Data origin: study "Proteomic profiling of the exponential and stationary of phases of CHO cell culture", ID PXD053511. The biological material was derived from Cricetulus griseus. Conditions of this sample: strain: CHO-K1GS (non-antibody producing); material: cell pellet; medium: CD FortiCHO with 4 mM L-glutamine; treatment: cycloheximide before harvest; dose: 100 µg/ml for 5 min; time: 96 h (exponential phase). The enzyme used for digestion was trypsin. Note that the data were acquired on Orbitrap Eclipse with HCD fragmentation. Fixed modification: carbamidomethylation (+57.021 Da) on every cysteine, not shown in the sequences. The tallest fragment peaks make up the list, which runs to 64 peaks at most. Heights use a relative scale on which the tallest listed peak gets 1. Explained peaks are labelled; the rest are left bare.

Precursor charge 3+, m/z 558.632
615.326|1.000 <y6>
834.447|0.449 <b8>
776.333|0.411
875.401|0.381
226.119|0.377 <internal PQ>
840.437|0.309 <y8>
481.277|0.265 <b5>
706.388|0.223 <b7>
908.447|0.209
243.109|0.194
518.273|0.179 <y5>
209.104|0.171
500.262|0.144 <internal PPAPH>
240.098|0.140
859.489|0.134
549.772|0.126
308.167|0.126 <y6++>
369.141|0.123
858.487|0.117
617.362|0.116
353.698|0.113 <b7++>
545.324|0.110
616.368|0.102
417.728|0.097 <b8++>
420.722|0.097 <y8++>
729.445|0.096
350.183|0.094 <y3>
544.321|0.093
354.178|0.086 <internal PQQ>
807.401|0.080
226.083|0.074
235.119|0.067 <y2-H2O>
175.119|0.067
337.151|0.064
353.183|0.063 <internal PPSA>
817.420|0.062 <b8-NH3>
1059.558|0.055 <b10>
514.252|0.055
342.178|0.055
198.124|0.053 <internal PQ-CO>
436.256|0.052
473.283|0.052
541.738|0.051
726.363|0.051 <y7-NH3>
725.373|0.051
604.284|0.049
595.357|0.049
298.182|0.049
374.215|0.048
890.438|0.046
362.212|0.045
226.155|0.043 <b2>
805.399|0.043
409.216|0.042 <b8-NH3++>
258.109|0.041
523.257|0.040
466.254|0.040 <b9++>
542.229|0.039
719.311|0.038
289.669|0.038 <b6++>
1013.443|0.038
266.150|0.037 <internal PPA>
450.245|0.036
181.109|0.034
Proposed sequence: KPPSAPQQPQPPAPHP
Reliability: confident
Modified residues: none
Chemical formula: C76H116N22O21
Theoretical neutral mass: 1672.8685 Da
Cleavages seen: 9 of 15
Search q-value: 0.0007
Protein's organism: Cricetulus griseus
Peptide ends: one end was not made by the enzyme